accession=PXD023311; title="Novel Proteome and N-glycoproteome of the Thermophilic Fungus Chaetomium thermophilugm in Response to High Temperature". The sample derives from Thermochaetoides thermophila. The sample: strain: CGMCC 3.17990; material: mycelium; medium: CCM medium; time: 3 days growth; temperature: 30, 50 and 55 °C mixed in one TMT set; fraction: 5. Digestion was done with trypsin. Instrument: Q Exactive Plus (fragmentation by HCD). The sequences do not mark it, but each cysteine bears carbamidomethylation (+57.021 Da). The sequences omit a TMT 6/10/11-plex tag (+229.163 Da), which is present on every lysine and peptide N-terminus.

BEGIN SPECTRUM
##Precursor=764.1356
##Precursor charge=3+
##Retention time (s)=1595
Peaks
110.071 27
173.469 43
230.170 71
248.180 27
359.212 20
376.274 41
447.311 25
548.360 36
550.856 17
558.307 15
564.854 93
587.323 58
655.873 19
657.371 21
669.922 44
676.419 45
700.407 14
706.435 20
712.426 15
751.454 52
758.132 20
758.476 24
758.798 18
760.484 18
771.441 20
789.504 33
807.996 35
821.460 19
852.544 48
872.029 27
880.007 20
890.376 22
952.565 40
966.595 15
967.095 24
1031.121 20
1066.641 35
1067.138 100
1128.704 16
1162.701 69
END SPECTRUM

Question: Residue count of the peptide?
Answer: Number of residues: 14.

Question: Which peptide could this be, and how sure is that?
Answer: ELDLAKPIYLQTAK
Probability: 0.99

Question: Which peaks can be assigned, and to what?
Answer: y1 at 376.274, y2 at 447.311, y3 at 548.360, y4 at 676.419, y5 at 789.504, y6 at 952.565, y8 at 1162.701, y9^2 at 760.484, y11^2 at 852.544, y13^2 at 966.595, b1 at 359.212, b3 at 587.323, b4 at 700.407, b5 at 771.441, b6 at 1128.704, b6^2 at 564.854, b8^2 at 669.922, b9^2 at 751.454, b10^2 at 807.996, b11^2 at 872.029, parent-18^3 at 758.132, whole tag at 230.170, y13^2 M+1 at 967.095

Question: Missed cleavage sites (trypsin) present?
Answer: No missed cleavages.

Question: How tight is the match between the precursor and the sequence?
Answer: From the calculated m/z, 764.1378, an error of -2.9 ppm follows.

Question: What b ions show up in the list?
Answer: b1, b3, b4, b5, b6, b8, b9, b10 and b11.

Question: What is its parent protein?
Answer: S-adenosylmethionine synthase (CTHT_0009260, G0S098, Chaetomium thermophilum), residues 366 to 379.